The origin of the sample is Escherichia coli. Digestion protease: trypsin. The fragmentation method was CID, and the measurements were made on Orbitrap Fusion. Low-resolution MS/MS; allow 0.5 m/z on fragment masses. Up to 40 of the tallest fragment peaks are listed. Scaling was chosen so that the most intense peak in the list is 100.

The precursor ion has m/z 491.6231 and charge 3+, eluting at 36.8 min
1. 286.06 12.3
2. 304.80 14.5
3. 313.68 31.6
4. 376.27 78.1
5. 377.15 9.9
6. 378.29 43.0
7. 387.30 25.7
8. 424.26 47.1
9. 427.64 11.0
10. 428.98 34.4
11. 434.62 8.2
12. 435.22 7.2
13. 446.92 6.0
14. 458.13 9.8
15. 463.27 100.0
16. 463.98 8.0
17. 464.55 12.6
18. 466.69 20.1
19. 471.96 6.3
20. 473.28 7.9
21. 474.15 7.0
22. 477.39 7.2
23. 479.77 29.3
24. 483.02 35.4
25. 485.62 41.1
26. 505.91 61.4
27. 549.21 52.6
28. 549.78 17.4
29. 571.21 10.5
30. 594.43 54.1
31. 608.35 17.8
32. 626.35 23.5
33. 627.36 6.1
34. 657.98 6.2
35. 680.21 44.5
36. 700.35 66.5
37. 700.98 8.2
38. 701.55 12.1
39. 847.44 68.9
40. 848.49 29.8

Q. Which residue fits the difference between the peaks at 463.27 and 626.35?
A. The peaks are 163.08 apart, matching tyrosine (Y) with residue mass 163.06.

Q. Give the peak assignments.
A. y(2) = 463.27; y(1) = 376.27; b(5) = 847.44; b(4) = 700.35; b(6)²⁺ = 505.91; b(7)²⁺ = 549.21; b(5)²⁺ = 424.26; precursor-H2O³⁺ = 485.62; y(3)²⁺ = 313.68; b(5) isotope = 848.49; y(4)²⁺ = 387.30; y(3) = 626.35; y(3)-H2O = 608.35; b(3) = 571.21; y(1) isotope = 377.15; b(2) = 458.13; y(3) isotope = 627.36

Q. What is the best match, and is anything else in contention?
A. (+229.16)-EVIEFYSK(+229.16) - 99%

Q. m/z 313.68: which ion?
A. That peak, m/z 313.68, is y(3)²⁺: the last 3 residues (YSK), charge 2+.

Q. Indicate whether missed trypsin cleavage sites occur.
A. No.